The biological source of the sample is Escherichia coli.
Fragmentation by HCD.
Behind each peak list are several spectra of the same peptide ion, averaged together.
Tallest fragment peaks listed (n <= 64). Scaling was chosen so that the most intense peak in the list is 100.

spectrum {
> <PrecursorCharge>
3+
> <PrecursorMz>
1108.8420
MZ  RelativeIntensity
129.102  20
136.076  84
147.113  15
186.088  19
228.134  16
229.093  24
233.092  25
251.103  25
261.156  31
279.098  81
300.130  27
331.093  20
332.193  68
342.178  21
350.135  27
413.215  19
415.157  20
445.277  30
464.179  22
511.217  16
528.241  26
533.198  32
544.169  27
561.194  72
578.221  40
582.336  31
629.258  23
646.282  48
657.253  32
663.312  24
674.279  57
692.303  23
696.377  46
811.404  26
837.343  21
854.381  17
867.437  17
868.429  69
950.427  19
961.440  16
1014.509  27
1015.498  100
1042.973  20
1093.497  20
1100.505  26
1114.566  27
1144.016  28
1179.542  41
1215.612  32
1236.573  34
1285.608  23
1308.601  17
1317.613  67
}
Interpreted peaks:
* 129.10 = y1-18
* 136.08 = imm. Y
* 147.11 = y1
* 186.09 = int AN
* 228.13 = int NI
* 229.09 = int NN
* 251.10 = a2
* 261.16 = y2
* 279.10 = b2
* 300.13 = int ANN
* 332.19 = y3
* 342.18 = int NNI
* 350.14 = b3
* 413.22 = int ANNI
* 415.16 = int DANN
* 445.28 = y4
* 464.18 = b4
* 561.19 = b5-17
* 578.22 = b5
* 582.34 = y5
* 674.28 = b6-17
* 696.38 = y6
* 811.40 = y7
* 837.34 = b7-17
* 868.43 = y8
* 950.43 = b8-17
* 961.44 = y17^2
* 1015.50 = y9
* 1042.97 = y18^2
* 1093.50 = y19^2
* 1114.57 = y10
* 1144.02 = y20^2
* 1179.54 = y21^2
* 1215.61 = y11
* 1285.61 = y23-64^2
* 1308.60 = y23-18^2
* 1317.61 = y23^2
Interpretation: YDANNIYLATTYSETQNM(ox)TVFGN(deam)NHIANK - fair, 70%; or YDANNIYLATTYSETQNM(ox)TVFGNN(deam)HIANK - speculative, 25%